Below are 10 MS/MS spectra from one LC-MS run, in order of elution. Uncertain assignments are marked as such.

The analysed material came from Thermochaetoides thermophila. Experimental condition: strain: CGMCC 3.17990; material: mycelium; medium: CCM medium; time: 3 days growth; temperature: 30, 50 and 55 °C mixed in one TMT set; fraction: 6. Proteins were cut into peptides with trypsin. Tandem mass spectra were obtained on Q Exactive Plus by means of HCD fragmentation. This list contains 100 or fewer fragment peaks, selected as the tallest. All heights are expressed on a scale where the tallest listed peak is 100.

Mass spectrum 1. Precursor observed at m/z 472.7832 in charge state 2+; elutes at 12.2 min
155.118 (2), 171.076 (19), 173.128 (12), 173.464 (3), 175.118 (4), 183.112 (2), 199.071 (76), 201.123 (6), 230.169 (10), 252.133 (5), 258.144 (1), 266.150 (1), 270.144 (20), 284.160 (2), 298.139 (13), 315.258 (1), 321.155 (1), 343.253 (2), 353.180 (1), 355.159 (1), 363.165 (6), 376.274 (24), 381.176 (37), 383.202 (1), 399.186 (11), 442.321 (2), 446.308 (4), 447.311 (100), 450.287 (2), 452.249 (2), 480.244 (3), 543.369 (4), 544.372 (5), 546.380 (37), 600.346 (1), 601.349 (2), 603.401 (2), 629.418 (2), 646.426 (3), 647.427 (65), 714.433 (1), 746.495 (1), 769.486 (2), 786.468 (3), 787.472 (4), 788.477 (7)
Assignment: none found

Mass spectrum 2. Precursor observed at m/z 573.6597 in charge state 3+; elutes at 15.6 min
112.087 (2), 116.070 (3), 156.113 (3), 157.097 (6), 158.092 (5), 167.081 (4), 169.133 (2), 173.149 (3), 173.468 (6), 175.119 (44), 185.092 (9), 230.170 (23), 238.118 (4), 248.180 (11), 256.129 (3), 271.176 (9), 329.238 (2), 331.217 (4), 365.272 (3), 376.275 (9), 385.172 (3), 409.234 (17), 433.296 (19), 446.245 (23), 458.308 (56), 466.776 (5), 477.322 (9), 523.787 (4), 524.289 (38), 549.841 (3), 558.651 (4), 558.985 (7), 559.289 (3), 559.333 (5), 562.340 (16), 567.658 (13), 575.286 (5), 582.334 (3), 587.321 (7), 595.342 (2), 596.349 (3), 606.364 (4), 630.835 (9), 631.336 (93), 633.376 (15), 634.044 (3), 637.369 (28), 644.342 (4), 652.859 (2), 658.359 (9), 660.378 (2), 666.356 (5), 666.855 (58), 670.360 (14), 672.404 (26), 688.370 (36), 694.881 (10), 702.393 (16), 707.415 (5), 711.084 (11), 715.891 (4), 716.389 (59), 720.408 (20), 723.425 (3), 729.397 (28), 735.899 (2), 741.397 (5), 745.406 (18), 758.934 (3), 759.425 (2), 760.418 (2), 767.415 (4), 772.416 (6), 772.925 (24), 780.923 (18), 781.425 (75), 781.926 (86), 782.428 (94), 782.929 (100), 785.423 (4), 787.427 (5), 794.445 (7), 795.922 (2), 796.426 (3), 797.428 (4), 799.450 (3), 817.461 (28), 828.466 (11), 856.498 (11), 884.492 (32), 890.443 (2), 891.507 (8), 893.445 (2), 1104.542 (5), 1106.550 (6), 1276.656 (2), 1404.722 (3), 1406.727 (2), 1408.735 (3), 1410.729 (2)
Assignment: (tmt)-TDEK(tmt)DVDAVIR [secure, 99%]
Calculated mass: 1717.9616 Da
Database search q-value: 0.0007
Stretches of unproven order: V6-D7
Ion assignments: {"112.09": "Imm-R-NH3", "158.09": "y1-NH3", "175.12": "y1", "230.17": "tag ion", "271.18": "y2-NH3", "331.22": "b1", "446.25": "b2", "458.31": "y4", "466.78": "b4^2", "524.29": "b5^2", "567.66": "parent-H2O^3", "575.29": "b3", "631.34": "b7^2", "637.37": "y9^2", "666.86": "b8^2", "672.40": "y6", "694.88": "y10^2", "716.39": "b9^2", "772.93": "b10^2", "787.43": "y7"}

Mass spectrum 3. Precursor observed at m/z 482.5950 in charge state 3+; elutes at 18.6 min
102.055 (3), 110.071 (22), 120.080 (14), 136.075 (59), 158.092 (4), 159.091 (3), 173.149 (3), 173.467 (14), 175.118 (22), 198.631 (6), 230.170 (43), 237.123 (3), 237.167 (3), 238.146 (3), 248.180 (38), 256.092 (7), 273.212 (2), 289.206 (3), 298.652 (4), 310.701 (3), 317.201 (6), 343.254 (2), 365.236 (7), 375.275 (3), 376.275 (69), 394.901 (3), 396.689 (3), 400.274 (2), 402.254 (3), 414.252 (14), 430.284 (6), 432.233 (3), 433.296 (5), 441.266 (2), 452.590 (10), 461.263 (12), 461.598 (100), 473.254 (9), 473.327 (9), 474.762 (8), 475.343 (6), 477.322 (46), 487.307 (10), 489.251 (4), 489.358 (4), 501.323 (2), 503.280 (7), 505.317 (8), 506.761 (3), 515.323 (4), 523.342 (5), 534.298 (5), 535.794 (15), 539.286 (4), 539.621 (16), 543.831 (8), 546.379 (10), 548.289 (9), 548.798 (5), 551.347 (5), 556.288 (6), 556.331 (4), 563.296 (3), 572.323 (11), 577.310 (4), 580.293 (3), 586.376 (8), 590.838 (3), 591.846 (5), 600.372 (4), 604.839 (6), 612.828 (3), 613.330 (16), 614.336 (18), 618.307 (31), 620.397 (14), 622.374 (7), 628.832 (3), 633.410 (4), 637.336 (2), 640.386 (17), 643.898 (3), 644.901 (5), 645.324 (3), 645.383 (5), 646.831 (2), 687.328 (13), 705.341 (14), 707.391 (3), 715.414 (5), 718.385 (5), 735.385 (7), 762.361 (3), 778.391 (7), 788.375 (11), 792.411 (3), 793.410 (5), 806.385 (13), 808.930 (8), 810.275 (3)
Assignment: (tmt)-SWDSTYTK(tmt) [probable, 90%]
Calculated mass: 1444.7604 Da
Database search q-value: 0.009
Stretches of unproven order: none
Ion assignments: {"136.08": "Imm-Y", "159.09": "Imm-W", "230.17": "tag ion", "289.21": "a1", "317.20": "b1", "376.28": "y1", "477.32": "y2", "503.28": "b2", "556.29": "y7-H2O^2", "618.31": "b3", "622.37": "y3-H2O", "640.39": "y3", "687.33": "b4-H2O", "705.34": "b4", "778.39": "a5", "788.38": "b5-H2O", "806.39": "b5"}

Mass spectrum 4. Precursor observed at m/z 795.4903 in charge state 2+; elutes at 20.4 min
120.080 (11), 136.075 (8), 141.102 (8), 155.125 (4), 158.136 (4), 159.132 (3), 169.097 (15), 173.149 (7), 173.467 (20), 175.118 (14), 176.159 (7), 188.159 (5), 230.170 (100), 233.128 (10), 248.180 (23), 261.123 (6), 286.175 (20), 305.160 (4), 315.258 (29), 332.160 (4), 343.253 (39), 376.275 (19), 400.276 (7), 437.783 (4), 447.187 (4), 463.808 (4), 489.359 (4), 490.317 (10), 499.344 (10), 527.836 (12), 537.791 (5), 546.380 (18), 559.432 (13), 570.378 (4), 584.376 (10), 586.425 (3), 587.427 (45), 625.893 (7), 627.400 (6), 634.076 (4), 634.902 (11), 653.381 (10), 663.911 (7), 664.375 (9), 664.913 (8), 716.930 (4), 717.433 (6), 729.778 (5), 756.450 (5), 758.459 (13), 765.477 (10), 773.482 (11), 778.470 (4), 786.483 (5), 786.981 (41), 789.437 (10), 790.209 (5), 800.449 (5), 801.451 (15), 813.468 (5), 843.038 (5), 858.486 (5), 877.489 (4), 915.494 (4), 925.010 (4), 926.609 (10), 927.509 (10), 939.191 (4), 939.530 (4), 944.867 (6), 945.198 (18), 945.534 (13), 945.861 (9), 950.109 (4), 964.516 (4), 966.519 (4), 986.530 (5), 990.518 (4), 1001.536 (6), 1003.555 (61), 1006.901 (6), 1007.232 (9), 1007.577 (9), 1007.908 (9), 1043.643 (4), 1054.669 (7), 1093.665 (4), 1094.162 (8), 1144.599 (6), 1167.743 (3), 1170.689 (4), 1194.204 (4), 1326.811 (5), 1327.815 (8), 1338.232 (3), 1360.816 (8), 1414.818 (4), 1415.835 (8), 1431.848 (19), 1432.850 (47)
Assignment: (tmt)-K(tmt)PLEQITFR [secure, 98%]
Calculated mass: 1588.9707 Da
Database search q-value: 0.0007
Stretches of unproven order: P2-E4
Ion assignments: {"120.08": "Imm-F", "175.12": "y1", "230.17": "tag ion", "305.16": "y2-NH3", "463.81": "b4^2", "527.84": "b5^2", "559.43": "a1", "584.38": "b6^2", "587.43": "b1", "625.89": "b7-H2O^2", "634.90": "b7^2", "664.38": "y5", "786.48": "parent-H2O^2", "786.98": "parent-NH3^2", "926.61": "b4", "986.53": "y8-NH3", "1003.56": "y8", "1054.67": "b5", "1167.74": "b6"}

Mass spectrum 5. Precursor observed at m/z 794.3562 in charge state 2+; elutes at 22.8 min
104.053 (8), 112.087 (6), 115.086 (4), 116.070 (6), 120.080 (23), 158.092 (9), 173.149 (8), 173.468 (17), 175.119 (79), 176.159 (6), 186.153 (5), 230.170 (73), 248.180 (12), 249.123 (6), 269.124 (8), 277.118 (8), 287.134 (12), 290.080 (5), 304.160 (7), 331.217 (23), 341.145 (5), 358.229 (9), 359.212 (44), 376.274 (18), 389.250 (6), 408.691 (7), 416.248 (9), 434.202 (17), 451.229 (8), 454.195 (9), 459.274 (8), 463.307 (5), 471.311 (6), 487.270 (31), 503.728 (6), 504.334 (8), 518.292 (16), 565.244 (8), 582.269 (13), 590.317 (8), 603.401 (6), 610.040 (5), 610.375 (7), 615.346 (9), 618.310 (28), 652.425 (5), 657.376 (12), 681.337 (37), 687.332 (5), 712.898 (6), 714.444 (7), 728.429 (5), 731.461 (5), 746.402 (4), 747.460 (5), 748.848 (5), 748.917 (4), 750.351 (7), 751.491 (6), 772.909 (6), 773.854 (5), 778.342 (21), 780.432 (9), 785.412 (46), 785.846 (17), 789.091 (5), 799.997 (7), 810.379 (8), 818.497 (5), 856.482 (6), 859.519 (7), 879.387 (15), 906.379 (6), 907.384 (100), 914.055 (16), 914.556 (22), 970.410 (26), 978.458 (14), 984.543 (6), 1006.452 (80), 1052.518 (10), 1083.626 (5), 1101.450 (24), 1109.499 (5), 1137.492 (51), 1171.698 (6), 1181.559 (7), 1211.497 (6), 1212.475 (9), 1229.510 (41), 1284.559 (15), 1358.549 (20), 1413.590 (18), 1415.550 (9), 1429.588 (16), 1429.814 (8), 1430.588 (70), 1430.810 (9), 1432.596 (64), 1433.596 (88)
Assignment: (tmt)-EQMC(cam)EVMFER [probable, 90%]
Calculated mass: 1586.7094 Da
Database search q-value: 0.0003
Stretches of unproven order: none
Ion assignments: {"104.05": "Imm-M", "112.09": "Imm-R-NH3", "120.08": "Imm-F", "158.09": "y1-NH3", "175.12": "y1", "230.17": "tag ion", "249.12": "internal-FE-CO", "277.12": "internal-FE", "287.13": "y2-NH3", "290.08": "internal-C(cam)E", "304.16": "y2", "331.22": "a1", "359.21": "b1", "434.20": "y3-NH3", "451.23": "y3", "459.27": "a2", "487.27": "b2", "565.24": "y4-NH3", "582.27": "y4", "590.32": "a3", "618.31": "b3", "681.34": "y5", "750.35": "a4", "778.34": "b4", "785.85": "parent-NH3^2", "810.38": "y6", "879.39": "a5", "907.38": "b5", "970.41": "y7", "978.46": "a6", "1006.45": "b6", "1101.45": "y8", "1109.50": "a7", "1137.49": "b7", "1211.50": "y9-H2O", "1212.48": "y9-NH3", "1229.51": "y9", "1284.56": "b8", "1413.59": "b9"}

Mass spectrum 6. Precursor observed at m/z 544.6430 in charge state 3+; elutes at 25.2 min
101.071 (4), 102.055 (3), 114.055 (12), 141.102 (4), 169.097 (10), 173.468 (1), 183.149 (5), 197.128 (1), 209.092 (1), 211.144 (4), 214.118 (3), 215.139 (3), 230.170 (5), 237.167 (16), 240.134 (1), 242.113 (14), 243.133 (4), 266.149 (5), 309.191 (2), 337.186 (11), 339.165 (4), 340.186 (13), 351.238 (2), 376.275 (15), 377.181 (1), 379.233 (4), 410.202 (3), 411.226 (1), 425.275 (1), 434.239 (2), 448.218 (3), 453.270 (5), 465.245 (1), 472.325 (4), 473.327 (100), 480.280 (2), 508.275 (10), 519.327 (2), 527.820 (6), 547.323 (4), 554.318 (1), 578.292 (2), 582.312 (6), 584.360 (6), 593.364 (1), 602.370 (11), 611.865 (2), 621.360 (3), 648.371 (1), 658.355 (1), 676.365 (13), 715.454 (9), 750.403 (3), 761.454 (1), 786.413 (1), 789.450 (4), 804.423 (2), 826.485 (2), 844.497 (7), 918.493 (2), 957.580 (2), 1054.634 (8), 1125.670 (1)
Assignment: (ac)-AQPAPAPLELEPK(tmt) [secure, 99%]
Calculated mass: 1630.9133 Da
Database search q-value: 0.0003
Stretches of unproven order: none
Ion assignments: {"101.07": "Imm-Q", "102.06": "Imm-E", "114.06": "b1", "141.10": "internal-PA-CO", "169.10": "internal-PA", "183.15": "internal-PL-CO", "211.14": "internal-PL", "214.12": "a2", "215.14": "internal-LE-CO", "230.17": "tag ion", "237.17": "y2^2", "240.13": "internal-APA", "242.11": "b2", "243.13": "internal-LE", "266.15": "internal-PAP", "337.19": "internal-PAPA", "339.17": "b3", "340.19": "internal-PLE", "376.28": "y1", "379.23": "internal-PAPL", "410.20": "b4", "411.23": "internal-APLE", "434.24": "internal-PAPAP", "453.27": "internal-PLEL", "473.33": "y2", "508.28": "internal-PAPLE", "527.82": "y7^2", "547.32": "internal-PAPAPL", "578.29": "b6", "582.31": "internal-PLELE", "584.36": "y3-H2O", "602.37": "y3", "611.87": "y9^2", "621.36": "internal-PAPLEL", "715.45": "y4", "826.49": "y5-H2O", "844.50": "y5", "957.58": "y6", "1054.63": "y7", "1125.67": "y8"}

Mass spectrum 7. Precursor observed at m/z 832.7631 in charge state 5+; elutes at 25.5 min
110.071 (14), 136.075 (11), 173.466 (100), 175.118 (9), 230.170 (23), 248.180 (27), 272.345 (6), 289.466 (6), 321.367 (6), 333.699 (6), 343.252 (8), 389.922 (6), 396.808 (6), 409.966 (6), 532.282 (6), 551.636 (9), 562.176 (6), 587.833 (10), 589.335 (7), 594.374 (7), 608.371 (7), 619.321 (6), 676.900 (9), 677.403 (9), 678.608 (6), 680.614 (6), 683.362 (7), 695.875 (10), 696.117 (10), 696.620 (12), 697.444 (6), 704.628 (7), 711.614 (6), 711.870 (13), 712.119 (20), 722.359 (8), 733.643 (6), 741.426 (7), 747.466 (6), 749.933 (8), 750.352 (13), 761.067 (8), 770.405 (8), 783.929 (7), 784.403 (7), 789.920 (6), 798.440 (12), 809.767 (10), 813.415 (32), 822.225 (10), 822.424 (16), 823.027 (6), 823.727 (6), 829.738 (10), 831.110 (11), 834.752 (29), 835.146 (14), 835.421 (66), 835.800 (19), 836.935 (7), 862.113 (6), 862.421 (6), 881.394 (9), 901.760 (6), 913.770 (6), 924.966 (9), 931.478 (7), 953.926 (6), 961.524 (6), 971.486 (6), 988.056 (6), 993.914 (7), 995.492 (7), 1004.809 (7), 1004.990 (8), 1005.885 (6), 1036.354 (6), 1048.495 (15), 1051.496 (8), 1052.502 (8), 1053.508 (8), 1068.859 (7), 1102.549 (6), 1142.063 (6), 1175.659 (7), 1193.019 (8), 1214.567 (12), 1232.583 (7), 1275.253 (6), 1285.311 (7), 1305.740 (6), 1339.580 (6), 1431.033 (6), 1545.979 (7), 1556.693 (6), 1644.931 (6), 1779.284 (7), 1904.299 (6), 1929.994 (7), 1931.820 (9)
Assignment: no confident match

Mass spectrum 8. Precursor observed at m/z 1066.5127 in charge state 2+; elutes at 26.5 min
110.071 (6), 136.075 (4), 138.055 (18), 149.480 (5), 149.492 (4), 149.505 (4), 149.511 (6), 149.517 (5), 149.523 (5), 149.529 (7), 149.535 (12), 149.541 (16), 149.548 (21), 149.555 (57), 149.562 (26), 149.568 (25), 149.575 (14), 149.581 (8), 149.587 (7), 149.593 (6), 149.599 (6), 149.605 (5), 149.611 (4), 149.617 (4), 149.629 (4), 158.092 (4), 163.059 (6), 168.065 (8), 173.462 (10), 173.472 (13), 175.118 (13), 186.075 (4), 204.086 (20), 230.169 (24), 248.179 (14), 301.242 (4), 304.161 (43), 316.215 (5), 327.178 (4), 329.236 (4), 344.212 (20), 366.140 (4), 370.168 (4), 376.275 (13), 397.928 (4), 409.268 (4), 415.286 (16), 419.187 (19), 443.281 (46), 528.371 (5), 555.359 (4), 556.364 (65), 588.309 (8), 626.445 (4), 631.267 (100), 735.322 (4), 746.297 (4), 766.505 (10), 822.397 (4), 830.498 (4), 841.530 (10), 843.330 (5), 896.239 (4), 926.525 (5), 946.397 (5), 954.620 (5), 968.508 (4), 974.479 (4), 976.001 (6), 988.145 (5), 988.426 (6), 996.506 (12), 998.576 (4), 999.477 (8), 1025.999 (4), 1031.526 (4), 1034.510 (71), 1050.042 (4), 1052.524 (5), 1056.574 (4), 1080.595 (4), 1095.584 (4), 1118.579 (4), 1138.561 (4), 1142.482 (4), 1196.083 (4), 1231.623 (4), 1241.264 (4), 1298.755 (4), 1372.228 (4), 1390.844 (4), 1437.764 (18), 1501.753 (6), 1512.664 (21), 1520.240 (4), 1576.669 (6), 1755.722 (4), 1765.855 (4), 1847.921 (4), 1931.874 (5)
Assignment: (tmt)-NVLPIC(cam)AM(ox)LEDPDDER [secure, 99%]
Calculated mass: 2131.0128 Da
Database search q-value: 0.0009
Stretches of unproven order: P4-I5, A7-M8, L9-E10, P12-D13
Ion assignments: {"158.09": "y1-NH3", "175.12": "y1", "230.17": "tag ion", "304.16": "y2", "316.22": "a1", "344.21": "b1", "415.29": "a2", "419.19": "y3", "443.28": "b2", "528.37": "a3", "556.36": "b3", "631.27": "y5", "746.30": "y6", "766.51": "b5", "926.53": "b6", "988.43": "y8", "1034.51": "parent-CH4SO^2", "1437.76": "b11-CH4SO", "1501.75": "b11", "1512.66": "y13-CH4SO", "1576.67": "y13"}

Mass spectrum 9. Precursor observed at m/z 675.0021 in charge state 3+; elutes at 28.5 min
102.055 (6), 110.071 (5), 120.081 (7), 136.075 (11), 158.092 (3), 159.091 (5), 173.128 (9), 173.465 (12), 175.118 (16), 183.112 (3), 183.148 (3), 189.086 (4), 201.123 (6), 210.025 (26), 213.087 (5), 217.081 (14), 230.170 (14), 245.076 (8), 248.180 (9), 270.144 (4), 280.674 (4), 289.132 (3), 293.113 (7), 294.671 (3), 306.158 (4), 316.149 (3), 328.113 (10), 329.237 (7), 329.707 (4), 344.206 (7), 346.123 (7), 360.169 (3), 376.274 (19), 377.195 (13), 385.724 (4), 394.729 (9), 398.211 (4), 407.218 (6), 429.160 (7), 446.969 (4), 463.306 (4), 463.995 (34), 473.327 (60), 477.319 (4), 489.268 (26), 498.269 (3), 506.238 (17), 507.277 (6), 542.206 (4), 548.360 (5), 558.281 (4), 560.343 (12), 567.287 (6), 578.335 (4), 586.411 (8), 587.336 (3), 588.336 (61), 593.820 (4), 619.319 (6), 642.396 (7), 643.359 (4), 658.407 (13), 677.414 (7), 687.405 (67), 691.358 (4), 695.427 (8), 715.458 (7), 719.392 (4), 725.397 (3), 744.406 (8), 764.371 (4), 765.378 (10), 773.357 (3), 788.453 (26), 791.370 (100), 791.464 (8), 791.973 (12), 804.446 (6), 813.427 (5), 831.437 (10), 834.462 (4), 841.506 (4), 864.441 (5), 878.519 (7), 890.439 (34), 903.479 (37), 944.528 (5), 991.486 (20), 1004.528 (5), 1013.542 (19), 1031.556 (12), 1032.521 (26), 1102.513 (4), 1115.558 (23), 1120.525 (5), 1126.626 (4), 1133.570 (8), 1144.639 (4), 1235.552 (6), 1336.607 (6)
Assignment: (tmt)-VC(cam)VVTDETVDGLEAMR [secure, 99%]
Calculated mass: 2021.9965 Da
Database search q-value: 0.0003
Stretches of unproven order: D10-G11
Ion assignments: {"102.06": "Imm-E", "158.09": "y1-NH3", "173.13": "internal-VT-CO", "175.12": "y1", "183.11": "internal-VT-H2O", "189.09": "internal-TD-CO", "201.12": "internal-VT", "217.08": "internal-TD", "230.17": "tag ion", "245.08": "internal-DE", "289.13": "y2-NH3", "306.16": "y2", "316.15": "internal-VTD", "328.11": "internal-TDE-H2O", "329.24": "b1", "346.12": "internal-TDE", "360.17": "y3-NH3", "377.20": "y3", "489.27": "b2", "506.24": "y4", "560.34": "a3", "588.34": "b3", "619.32": "y5", "687.41": "b4", "773.36": "y7-H2O", "788.45": "b5", "791.37": "y7", "890.44": "y8", "903.48": "b6", "991.49": "y9", "1004.53": "a7", "1032.52": "b7", "1102.51": "y10-H2O", "1115.56": "b8-H2O", "1120.53": "y10", "1133.57": "b8", "1235.55": "y11", "1336.61": "y12"}

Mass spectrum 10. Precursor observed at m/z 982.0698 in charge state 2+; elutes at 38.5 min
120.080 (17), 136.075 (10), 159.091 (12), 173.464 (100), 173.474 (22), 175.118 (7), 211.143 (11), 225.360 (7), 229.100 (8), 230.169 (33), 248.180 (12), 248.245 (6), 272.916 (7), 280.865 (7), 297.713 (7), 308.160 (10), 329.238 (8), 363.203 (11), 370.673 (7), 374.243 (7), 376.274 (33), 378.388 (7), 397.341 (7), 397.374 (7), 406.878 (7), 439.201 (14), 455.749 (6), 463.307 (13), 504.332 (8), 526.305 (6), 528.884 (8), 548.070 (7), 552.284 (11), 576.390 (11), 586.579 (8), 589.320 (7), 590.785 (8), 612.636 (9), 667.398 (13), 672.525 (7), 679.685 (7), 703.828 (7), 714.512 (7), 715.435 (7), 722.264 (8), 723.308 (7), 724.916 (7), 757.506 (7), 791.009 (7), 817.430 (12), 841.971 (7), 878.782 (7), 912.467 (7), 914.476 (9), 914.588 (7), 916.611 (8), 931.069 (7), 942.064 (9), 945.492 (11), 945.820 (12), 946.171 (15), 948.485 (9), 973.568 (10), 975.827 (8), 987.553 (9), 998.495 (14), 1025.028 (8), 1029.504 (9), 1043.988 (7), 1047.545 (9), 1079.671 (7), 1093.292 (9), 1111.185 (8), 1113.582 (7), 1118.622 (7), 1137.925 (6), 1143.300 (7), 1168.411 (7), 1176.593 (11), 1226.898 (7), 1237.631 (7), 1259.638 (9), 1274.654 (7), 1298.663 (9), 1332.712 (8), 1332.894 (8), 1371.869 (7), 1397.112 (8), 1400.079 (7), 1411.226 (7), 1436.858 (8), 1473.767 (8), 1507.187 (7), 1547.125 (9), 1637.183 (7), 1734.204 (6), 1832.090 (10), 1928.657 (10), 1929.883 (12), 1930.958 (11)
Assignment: (tmt)-DMLLDMVQVIISK(tmt) [probable, 90%]
Calculated mass: 1962.1299 Da
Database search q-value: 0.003
Stretches of unproven order: D1-L3, L4-D5, M6-V7, Q8-V9
Ion assignments: {"230.17": "tag ion", "376.27": "y1", "463.31": "y2", "576.39": "y3", "589.32": "b3", "817.43": "b5", "1047.55": "b7", "1274.65": "b9"}